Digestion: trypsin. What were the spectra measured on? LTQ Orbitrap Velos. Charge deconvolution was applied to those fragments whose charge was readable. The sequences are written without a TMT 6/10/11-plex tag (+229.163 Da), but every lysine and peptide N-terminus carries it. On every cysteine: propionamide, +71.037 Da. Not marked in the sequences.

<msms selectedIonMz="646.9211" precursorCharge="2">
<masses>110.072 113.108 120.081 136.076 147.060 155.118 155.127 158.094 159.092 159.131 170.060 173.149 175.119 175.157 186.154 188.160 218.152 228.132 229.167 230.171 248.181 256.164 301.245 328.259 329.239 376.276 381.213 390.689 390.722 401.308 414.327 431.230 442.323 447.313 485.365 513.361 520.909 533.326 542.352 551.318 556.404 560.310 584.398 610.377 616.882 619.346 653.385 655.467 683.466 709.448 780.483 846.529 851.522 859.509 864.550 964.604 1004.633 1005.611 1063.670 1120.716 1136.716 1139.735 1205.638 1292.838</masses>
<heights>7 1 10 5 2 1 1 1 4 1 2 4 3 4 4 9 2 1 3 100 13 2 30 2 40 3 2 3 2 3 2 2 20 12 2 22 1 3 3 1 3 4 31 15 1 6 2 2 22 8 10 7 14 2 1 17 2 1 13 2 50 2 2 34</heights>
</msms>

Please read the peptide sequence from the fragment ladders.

Precursor (2+) at m/z 646.9211: neutral mass 1291.828 Da.

Stepping through the y ions from the C-terminus, beginning from water plus a proton (19.018):
y2 447.313: +428.295 = a gap, perhaps A + K(+229.16)
y3 610.377: +163.064 = Y
y4 709.448: +99.071 = V
y5 780.483: +71.035 = A
y6 851.522: +71.039 = A
y7 964.604: +113.082 = L/I
Mass difference, last y ion to MH+: 328.23 = V with the terminal +229.16

Stepping through the b ions from the N-terminus, beginning from a proton (1.007):
b1 329.239: +328.232 = V with the terminal +229.16
b2 442.323: +113.084 = L/I
b3 513.361: +71.038 = A
b4 584.398: +71.037 = A
b5 683.466: +99.068 = V
b6 846.529: +163.063 = Y
From the final b ion to the whole peptide (MH+ minus water): 428.30 = a gap, perhaps A + K(+229.16)

Putting the steps together: VLAAVY<gap 428.295>. This is not a full sequence. L stands for leucine or isoleucine, which have the same mass.

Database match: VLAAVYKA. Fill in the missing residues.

428.295 = K(+229.16)A (calculated 428.295)
Total: 1291.827 Da calculated, 1291.828 Da from the precursor.

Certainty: 99%
Labelled peaks: 136.076 imm. Y, 230.171 tag ion, 256.164 int. LAA, 301.245 a1, 329.239 b1, 414.327 a2, 442.323 b2, 447.313 y2, 485.365 a3, 513.361 b3, 556.404 a4, 584.398 b4, 610.377 y3, 655.467 a5, 683.466 b5, 709.448 y4, 780.483 y5, 846.529 b6, 851.522 y6, 964.604 y7, 1292.838 parent